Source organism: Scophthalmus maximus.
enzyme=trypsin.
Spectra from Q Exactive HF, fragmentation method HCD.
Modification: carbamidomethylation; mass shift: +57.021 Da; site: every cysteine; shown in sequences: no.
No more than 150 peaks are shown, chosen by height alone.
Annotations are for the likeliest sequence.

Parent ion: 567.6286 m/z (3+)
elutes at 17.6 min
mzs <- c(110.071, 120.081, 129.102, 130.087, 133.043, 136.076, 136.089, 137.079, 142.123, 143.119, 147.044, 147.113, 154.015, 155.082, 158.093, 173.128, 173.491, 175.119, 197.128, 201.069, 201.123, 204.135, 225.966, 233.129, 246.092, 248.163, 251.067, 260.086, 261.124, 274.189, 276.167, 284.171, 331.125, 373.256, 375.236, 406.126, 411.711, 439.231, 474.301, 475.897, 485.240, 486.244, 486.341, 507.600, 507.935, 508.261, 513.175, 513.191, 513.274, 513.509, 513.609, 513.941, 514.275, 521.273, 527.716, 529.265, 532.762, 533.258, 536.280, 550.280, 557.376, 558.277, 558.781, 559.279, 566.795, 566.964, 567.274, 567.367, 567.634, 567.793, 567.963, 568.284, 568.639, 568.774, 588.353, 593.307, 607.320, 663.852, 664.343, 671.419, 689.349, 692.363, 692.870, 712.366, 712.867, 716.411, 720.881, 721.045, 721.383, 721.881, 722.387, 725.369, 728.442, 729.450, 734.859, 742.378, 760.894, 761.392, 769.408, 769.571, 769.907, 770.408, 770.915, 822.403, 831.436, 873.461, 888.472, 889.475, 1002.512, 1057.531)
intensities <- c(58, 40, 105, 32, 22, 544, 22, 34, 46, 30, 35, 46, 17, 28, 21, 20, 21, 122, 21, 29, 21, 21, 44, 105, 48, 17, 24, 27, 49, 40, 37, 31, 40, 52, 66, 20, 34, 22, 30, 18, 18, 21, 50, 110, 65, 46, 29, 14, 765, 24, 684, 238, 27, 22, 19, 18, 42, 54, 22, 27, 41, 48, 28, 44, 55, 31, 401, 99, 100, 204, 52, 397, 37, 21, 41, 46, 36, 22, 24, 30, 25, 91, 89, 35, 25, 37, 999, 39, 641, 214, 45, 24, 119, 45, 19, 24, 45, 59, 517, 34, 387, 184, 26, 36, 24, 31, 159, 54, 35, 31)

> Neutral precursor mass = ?
The neutral mass is 1699.864 Da, from (m/z − 1.00728) × 3.

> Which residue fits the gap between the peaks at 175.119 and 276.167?
The match is threonine (T): gap 101.048, residue mass 101.048.

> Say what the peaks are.
136.076: imm(Y)
137.079: imm(Y) M+1
155.082: internal-PG
158.093: y1-17
173.128: internal-VT-28
175.119: y1
201.123: internal-VT
233.129: a2
261.124: b2
276.167: y2
375.236: y3
474.301: y4
513.274: y14^3
513.609: y14^3 M+1
513.941: y14^3 M+2
514.275: y14^3 M+3
529.265: y9^2
567.634: precursor^3
588.353: y5
607.320: y10^2
663.852: y11^2
692.363: y12^2
692.870: y12^2 M+1
712.366: y13-17^2
712.867: y13-17^2 M+1
716.411: y6
720.881: y13^2
721.383: y13^2 M+1
721.881: y13^2 M+2
722.387: y13^2 M+3
760.894: y14-17^2
761.392: y14-17^2 M+1
769.408: y14^2
769.907: y14^2 M+1
770.408: y14^2 M+2
770.915: y14^2 M+3
831.436: y7
1057.531: y9

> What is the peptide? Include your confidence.
1. YPGGLRPEDQNVVTR, near certain